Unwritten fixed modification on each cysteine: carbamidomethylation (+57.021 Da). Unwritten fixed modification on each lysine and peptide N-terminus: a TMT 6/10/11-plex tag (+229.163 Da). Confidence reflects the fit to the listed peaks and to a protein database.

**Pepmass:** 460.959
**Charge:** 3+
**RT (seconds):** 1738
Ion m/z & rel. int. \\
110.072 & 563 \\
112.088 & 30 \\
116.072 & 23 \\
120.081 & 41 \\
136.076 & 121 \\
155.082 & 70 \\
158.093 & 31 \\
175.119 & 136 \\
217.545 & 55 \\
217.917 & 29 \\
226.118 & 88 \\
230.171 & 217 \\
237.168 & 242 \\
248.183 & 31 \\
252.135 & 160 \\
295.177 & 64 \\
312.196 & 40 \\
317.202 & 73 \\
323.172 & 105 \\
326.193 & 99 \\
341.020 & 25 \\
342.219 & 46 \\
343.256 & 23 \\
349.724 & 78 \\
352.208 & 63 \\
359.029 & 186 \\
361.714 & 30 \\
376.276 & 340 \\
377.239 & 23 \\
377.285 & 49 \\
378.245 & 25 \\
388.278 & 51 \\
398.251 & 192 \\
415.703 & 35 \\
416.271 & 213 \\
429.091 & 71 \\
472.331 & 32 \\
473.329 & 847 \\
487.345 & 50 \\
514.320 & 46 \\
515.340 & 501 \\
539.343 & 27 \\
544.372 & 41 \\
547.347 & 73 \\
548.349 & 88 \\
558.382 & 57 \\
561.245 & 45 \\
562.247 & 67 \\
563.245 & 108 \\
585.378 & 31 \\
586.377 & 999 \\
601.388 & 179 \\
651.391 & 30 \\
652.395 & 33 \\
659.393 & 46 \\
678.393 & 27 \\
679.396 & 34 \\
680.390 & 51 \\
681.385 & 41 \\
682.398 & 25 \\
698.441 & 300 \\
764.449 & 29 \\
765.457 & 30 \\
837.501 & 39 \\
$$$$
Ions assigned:
376.276 y1+
473.329 y2+
237.168 y2++
544.372 y3+
601.388 y4+
698.441 y5+
349.724 y5++
398.251 y6++
317.202 b1+
416.271 b2+
515.340 b3+
586.377 b4+
837.501 b7+
388.278 a2+
487.345 a3+
558.382 a4+
155.082 int(PG)
226.118 int(PGA)
252.135 int(PPG)
323.172 int(APPG)
230.171 tag ion
Peptide candidates:
1) SVVAPPGAPK, 0.99
Modified residues: only the fixed ones; Elemental formula: C58[13C]8H111N13[15N]2O16; Calculated monoisotopic mass: 1379.8542 Da; Share of listed intensity explained: 64%; Backbone bonds with an ion: 9 of 9; Taxon: Rattus norvegicus; Neutral mass: 1379.855 Da; Order not fixed by the main ion series: none

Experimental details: Species sampled: Rattus norvegicus. Sample details: material: adenohypophysis; multiplexed conditions: negative control and GnRH (gonadorelin) treated. The protein sample was treated with trypsin for digestion. Which instrument and fragmentation? Q Exactive HF and HCD.